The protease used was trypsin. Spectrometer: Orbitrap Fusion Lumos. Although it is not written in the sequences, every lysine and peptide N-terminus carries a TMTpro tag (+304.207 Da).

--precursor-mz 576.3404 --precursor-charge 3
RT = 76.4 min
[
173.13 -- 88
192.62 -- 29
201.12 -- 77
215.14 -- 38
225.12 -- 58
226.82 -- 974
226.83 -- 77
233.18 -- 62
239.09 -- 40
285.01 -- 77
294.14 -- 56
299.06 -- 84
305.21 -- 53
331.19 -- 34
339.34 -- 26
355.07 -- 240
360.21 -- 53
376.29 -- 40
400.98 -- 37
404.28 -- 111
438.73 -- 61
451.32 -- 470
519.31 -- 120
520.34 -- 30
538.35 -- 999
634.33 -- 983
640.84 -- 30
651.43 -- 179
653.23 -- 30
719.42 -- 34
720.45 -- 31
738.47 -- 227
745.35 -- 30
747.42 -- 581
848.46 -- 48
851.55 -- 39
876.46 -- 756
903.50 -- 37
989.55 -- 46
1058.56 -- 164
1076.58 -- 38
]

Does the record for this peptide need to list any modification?
None to report.

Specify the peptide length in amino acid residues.
It contains 10 residues.

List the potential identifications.
1. VDDIELSLSK | near certain

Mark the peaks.
y1+ (451.32), y2+ (538.35), y3+ (651.43), y4+ (738.47), y5+ (851.55), b1+ (404.28), b2+ (519.31), b3+ (634.33), b4+ (747.42), b5+ (876.46), b6+ (989.55), b7+ (1076.58), y2-H2O+ (520.34), y4-H2O+ (720.45), b7-H2O+ (1058.56), a1+ (376.29), a4+ (719.42), a5+ (848.46), internal-LS-CO (173.13), internal-LS (201.12), intact tag (305.21)

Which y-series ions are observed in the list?
y1, y2, y3, y4 and y5.

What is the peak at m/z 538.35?
The ion observed at m/z 538.35 is y2+. It represents the last 2 residues (SK), charge 1+.